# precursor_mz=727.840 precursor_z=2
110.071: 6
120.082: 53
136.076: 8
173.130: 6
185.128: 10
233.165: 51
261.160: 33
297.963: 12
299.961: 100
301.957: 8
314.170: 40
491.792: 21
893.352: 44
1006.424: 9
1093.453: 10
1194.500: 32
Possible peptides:
  IFTSIGEDYDER[Label:13C(6)15N(4)] 0.99
Calculated mass: 1453.6601 Da; Explained intensity: 66%; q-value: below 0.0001; Protein: Prohibitin 1 (PHB1, P35232); Measured neutral mass: 1453.665 Da
Matched peaks:
120.082: immonium F
136.076: immonium Y
185.128: y(1)
233.165: a(2)
261.160: b(2)
314.170: y(2)
893.352: y(7)
1006.424: y(8)
1093.453: y(9)
1194.500: y(10)

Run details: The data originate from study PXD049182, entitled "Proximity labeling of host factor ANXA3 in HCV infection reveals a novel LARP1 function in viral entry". The study looks for host proteins near annexin A3 (ANXA3) in hepatitis C virus-infected hepatoma cells, using BioID2 proximity labeling with SILAC quantification. ANXA3-BioID2 or BioID2-only cells, HCV-infected or uninfected, were biotin-labeled. Sample details: organism: Homo sapiens; hepatitis C virus; strain: Huh7.5; material: cell lysate streptavidin pull-down; extract: biotinylated proteins, streptavidin enrichment, in-gel trypsin digest. Digestion of the proteins employed trypsin. The peptide ions were fragmented by HCD; the mass spectrometer was Q Exactive.